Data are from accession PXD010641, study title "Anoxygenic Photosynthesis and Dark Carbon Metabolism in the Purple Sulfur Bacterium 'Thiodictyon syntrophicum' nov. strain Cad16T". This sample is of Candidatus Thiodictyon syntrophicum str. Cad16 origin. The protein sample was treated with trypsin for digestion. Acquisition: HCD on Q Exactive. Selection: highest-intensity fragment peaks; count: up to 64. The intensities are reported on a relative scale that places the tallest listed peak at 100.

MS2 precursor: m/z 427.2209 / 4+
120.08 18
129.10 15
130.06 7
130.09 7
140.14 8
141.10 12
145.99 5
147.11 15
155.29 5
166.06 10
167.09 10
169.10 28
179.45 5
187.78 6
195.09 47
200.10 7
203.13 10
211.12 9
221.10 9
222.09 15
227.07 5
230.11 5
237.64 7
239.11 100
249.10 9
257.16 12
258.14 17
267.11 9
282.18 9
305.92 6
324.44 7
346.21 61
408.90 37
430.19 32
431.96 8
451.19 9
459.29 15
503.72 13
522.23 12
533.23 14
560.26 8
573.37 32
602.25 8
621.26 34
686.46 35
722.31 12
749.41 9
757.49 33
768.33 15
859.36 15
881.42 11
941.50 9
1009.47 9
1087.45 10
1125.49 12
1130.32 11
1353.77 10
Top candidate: THPDAAEHFLQLAQK
Probability correct: 99%
Not ruled out: -
Mods: none
Elemental formula: C76H116N22O23
Precursor error: -2.3 ppm
Bonds covered: 10 of 14
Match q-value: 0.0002
Protein: Pyruvate-flavodoxin oxidoreductase (THSYN_04340, A0A2K8U3Z8)
Protein's organism: Candidatus Thiodictyon
Observed mass: 1704.854 Da
Residues the ladder does not order: T1-H2, P3-D4, A6-E7, A13-Q14
Fragment matches:
147.11 y1
346.21 y3
459.29 y4
239.11 b2
451.19 b4
522.23 b5
722.31 b7
859.36 b8
430.19 b8^2
503.72 b9^2
560.26 b10^2
129.10 y1-H2O
130.09 y1-NH3
257.16 y2-H2O
258.14 y2-NH3
221.10 b2-H2O
211.12 a2
621.26 int. PDAAEH
120.08 F immonium